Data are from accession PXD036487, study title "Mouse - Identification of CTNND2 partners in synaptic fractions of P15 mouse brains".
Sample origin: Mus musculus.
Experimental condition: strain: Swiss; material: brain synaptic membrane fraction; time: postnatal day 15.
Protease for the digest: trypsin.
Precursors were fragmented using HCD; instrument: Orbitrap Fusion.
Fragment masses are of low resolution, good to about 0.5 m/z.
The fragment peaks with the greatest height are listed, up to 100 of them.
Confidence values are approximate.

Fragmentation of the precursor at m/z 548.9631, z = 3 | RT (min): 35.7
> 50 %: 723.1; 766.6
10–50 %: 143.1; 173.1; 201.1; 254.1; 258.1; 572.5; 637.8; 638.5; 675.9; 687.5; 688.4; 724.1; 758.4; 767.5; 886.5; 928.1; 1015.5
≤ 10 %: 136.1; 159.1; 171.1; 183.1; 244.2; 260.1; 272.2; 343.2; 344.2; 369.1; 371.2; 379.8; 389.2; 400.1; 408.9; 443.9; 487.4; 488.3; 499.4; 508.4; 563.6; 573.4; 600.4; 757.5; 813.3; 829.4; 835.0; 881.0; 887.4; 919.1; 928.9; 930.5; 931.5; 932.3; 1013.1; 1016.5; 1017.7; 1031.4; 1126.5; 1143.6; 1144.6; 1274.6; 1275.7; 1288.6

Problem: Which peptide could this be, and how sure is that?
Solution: ISAVMQEGAASLSRPK [99%]

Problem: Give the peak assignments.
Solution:
487.4	y4
600.4	y5
758.4	y7
379.8	y7++
829.4	y8
886.5	y9
443.9	y9++
1015.5	y10
508.4	y10++
1143.6	y11
572.5	y11++
1274.6	y12
637.8	y12++
723.1	y14++
766.6	y15++
201.1	b2
272.2	b3
371.2	b4
408.9	b8++
499.4	y10-H2O++
757.5	y15-H2O++
183.1	b2-H2O
254.1	b3-H2O
173.1	a2
343.2	a4
563.6	y11-H2O++ or y11-NH3++
687.5	y6 or y13++
488.3	y4 13C
1016.5	y10 13C
1144.6	y11 13C
1275.7	y12 13C

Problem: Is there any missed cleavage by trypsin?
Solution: None present.